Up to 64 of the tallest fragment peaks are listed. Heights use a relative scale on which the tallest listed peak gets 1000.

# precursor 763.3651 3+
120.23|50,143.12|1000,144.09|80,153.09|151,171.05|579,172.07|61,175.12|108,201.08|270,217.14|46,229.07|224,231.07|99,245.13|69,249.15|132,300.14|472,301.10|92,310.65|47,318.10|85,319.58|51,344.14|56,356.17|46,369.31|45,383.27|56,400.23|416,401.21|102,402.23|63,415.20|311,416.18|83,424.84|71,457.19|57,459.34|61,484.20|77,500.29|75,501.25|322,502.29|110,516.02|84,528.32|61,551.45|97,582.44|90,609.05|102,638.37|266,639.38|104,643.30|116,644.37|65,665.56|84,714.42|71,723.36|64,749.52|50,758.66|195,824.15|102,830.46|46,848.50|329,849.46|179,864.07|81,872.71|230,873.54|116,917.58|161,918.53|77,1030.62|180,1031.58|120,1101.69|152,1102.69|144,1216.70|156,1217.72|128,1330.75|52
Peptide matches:
1. GIEFPMADLDALS(+79.97)PIHTPQR (firm)
Formula: C98H155N26O33PS
Error: +1.2 ppm
Intensity explained: 74%
Protein: TOM1-like protein 2 (Tom1l2, Q5SRX1)
Location: 148-167
Neutral mass: 2287.073 Da
Marked peaks:
120.23|50 "Imm-F",143.12|1000 "a2",144.09|80 "unknown",153.09|151 "b2-H2O",171.05|579 "b2",172.07|61 "unknown",175.12|108 "y1",201.08|270 "y3²⁺",217.14|46 "unknown",229.07|224 "unknown",231.07|99 "unknown",245.13|69 "unknown",249.15|132 "unknown",300.14|472 "b3",301.10|92 "unknown",310.65|47 "unknown",318.10|85 "unknown",319.58|51 "y5²⁺",344.14|56 "unknown",356.17|46 "unknown",369.31|45 "unknown",383.27|56 "y3-NH3",400.23|416 "y3",401.21|102 "y3+i",402.23|63 "unknown",415.20|311 "unknown",416.18|83 "unknown",424.84|71 "y7²⁺",457.19|57 "unknown",459.34|61 "y8-H3PO4²⁺",484.20|77 "y4-NH3",500.29|75 "unknown",501.25|322 "y4",502.29|110 "y4+i",516.02|84 "y9-H3PO4²⁺",528.32|61 "unknown",551.45|97 "y10-H3PO4²⁺",582.44|90 "y15³⁺",609.05|102 "unknown",638.37|266 "y5",639.38|104 "y5+i",643.30|116 "unknown",644.37|65 "unknown",665.56|84 "y12-H3PO4²⁺",714.42|71 "y12²⁺",723.36|64 "y13-H3PO4²⁺",749.52|50 "unknown",758.66|195 "y14-H3PO4²⁺",824.15|102 "y15-H3PO4²⁺",830.46|46 "y7-H2O",848.50|329 "y7",849.46|179 "y7+i",864.07|81 "y15-H2O²⁺",872.71|230 "y16-H3PO4²⁺ or y15²⁺",873.54|116 "unknown",917.58|161 "y8-H3PO4",918.53|77 "y8-H3PO4+i",1030.62|180 "y9-H3PO4",1031.58|120 "y9-H3PO4+i",1101.69|152 "y10-H3PO4",1102.69|144 "unknown",1216.70|156 "y11-H3PO4",1217.72|128 "y11-H3PO4+i",1330.75|52 "unknown"

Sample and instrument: The sample analysed here came from Mus musculus. For these measurements the instrument was Orbitrap Fusion Lumos. Fragment tolerance: 0.5 m/z.